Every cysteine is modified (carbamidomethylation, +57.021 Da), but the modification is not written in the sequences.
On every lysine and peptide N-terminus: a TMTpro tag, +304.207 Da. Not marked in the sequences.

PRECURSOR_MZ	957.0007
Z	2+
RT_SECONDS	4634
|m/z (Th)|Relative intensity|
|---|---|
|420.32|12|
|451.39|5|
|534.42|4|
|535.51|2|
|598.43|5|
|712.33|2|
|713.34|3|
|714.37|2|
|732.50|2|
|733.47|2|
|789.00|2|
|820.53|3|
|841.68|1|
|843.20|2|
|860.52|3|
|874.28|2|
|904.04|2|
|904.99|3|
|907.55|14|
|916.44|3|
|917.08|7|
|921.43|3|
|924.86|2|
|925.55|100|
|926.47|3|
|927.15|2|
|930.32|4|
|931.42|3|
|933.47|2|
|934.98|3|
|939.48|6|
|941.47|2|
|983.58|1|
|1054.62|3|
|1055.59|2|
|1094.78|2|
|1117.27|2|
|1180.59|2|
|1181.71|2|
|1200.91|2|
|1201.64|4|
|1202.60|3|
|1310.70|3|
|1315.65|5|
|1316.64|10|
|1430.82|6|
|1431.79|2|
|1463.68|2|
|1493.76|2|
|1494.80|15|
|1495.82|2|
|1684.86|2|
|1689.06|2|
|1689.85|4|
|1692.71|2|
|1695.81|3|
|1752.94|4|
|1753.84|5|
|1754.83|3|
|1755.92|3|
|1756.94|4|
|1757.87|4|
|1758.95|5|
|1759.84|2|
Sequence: N(+0.98)ALESYAFNM(+15.99)K
Probability: 0.80
Competing matches: NALESYAFN(+0.98)M(+15.99)K, 0.10
Too few site-determining ions to place the modification firmly.
Neutral mass: 1911.987 Da
Labelled peaks, taking the likeliest candidate: 451.39 y1+; 598.43 y2+; 1493.76 y10+; 420.32 b1+; 820.53 b5+; 983.58 b6+; 1054.62 b7+; 1201.64 b8+; 1315.65 b9+; 1055.59 b7+ isotope; 1202.60 b8+ isotope

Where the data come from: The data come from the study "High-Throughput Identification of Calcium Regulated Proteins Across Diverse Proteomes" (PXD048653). The sample was sourced from Homo sapiens. Sample conditions: strain: HEK293T; material: cell lysate, soluble fraction after heating; treatment: thermal gradient 42-62 °C (PISA); fraction: 3. Proteins were proteolysed with trypsin. Fragmentation by CID; spectra measured on Orbitrap Eclipse. The fragment scans are low resolution (about ±0.5 m/z).